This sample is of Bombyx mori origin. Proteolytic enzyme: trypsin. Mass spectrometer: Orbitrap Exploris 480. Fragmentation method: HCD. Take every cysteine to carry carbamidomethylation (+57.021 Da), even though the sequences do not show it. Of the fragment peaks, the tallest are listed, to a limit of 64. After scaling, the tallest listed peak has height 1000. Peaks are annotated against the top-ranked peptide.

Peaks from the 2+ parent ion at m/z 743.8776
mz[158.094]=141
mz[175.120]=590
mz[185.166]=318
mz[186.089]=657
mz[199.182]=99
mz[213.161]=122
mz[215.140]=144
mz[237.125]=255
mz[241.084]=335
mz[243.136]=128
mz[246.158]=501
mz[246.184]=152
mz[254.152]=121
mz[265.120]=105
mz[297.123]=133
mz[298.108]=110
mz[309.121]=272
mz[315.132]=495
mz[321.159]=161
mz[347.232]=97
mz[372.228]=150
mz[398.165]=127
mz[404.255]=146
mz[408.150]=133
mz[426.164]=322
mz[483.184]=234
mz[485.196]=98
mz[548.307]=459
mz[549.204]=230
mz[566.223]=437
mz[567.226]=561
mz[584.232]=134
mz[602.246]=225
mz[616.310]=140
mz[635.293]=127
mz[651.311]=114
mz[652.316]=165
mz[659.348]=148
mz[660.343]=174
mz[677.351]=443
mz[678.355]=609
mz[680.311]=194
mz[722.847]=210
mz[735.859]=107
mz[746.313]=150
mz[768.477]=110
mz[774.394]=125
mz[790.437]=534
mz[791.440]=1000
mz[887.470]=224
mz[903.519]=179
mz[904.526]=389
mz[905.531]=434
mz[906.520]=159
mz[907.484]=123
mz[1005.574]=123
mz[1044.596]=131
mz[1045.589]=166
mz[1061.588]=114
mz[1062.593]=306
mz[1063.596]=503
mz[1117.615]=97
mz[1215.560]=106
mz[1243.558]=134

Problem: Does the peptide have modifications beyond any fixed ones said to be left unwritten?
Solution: Yes, it has cyclisation to pyroglutamate on the N-terminus.

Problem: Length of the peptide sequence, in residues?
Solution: 15 amino acid residues.

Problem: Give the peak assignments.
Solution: y2 246.18 | y3 347.23 | y4 404.26 | y6 548.31 | y7 677.35 | y8 790.44 | y9 903.52 | y11 1061.59 | b2 241.08 | b3 298.11 | b4 426.16 | b5 483.18 | b6 584.23 | y7-H2O 659.35 | b4-H2O 408.15 | b6-H2O 566.22 | internal-EGQ-H2O 297.12 | internal-EGQ 315.13

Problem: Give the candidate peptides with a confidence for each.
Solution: (pyro)-QEGQGTIIEGSGTVK
Estimated probability: 0.99

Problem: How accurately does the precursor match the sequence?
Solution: Error in ppm: +6.4 (calculated m/z 743.8728).

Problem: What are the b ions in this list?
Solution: b2, b3, b4, b5 and b6.

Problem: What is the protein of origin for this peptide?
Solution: Apolipophorins (A0A8R2AHC4), residues 1988 to 2002; the same sequence is also encoded elsewhere (other genes: 2).